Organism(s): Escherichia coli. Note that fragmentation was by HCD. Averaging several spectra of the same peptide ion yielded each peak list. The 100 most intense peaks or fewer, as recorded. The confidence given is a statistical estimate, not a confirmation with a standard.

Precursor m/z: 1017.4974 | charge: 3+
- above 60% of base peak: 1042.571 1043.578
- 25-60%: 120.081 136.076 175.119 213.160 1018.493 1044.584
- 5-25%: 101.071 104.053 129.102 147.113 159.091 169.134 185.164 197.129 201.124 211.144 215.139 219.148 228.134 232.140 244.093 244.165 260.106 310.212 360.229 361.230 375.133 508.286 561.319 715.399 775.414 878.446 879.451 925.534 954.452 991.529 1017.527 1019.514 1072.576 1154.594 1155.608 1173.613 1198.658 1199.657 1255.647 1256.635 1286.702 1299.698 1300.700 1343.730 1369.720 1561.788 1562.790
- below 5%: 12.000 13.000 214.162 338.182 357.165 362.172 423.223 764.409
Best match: LQN[+0.9840]GESC[+57.0215]EDLLPEPVLTYINQQGLYR, very likely, 90%
Modifications: deamidation on N3 and carbamidomethylation on C7
Calculated monoisotopic mass: 3049.4703 Da
Share of listed intensity explained: 17%
Protein match: Nicotinate-nucleotide adenylyltransferase (nadD, P0A752)
Protein positions: 188-213
Species: Escherichia coli
Order not shown by the fragments: L1-L16, G23-L24
Identified fragments:
| m/z | ion |
|---|---|
| 175.119 | y1 |
| 136.076 | imm(Y) |
| 1255.647 | y10 |
| 878.446 | y7 |
| 991.529 | y8 |
| 879.451 | y7 isotope |
| 1256.635 | y10 isotope |
| 101.071 | imm(Q) |
| 1154.594 | y9 |
| 1155.608 | y9 isotope |
| 508.286 | y4 |
| 764.409 | y6 |
| 338.182 | y2 |